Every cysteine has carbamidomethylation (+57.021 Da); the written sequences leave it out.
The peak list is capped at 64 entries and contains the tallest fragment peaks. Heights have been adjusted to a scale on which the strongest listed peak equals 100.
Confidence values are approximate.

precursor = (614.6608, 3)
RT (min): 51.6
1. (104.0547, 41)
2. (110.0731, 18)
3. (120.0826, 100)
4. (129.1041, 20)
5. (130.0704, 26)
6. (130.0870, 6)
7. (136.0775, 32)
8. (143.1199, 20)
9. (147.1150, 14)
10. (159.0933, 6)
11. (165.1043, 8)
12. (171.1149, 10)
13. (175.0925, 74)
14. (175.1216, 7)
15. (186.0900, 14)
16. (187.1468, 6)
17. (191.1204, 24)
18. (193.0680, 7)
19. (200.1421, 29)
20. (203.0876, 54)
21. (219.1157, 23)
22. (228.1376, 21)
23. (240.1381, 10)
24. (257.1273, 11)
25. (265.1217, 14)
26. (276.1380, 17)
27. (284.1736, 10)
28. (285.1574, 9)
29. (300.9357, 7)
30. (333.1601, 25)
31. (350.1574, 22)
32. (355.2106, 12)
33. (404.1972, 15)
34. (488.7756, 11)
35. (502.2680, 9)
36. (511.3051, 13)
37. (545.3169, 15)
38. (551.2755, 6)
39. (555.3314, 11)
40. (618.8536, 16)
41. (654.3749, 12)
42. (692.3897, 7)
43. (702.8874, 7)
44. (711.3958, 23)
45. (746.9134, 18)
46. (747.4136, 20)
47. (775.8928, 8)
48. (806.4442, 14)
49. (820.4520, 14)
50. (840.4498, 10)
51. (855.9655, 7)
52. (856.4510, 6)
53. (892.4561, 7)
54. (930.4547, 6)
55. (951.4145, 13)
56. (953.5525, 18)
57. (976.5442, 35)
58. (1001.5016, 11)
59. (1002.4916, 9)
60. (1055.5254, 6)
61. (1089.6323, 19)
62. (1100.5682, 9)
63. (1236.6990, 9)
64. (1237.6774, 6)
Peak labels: 147.1150 = y1 +K, 284.1736 = y2 +H, 355.2106 = y3 +A, 555.3314 = y5 +SI, 692.3897 = y6 +H, 806.4442 = y7 +N, 976.5442 = y9 +GI, 488.7756 = y9^2+, 1089.6323 = y10 +L, 545.3169 = y10^2+, 1236.6990 = y11 +F, 618.8536 = y11^2+, 654.3749 = y12^2+ +A, 711.3958 = y13^2+ +N, 746.9134 = y14^2+ +A, 820.4520 = y15^2+ +F, 855.9655 = y16^2+ +A, 203.0876 = b2 +MA, 350.1574 = b3 +F, 129.1041 = y1-18, 130.0870 = y1-17, 702.8874 = y13-17^2+, 175.0925 = a2, 143.1199 = int(LG-28), 171.1149 = int(LG), 186.0900 = int(AN), 191.1204 = int(AF-28), 200.1421 = int(IN-28), 219.1157 = int(AF), 228.1376 = int(IN), 257.1273 = int(ANA), 285.1574 = int(GIN), 333.1601 = int(FAN), 404.1972 = int(AFAN), 104.0547 = M immonium, 110.0731 = H immonium, 120.0826 = F immonium, 747.4136 = y14^2+ isotope
Peptide: MAFANAFLGINHSIAHK
Estimated confidence: confident
PTMs: none | Mass error: +10.8 ppm | Explained intensity: 74% | Bonds covered: 14 of 16 | Neutral mass: 1840.961 Da | Termini: one end was not made by the enzyme | Residues whose order the peaks leave open: G9-I10, S13-I14

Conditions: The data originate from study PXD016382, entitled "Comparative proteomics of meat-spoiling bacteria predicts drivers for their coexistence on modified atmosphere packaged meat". Recorded for this sample: material: bacterial cells; medium: meat simulation medium; time: exponential growth phase. Protease for the digest: trypsin. Peptides were fragmented with HCD and the spectra were recorded on Q Exactive HF-X.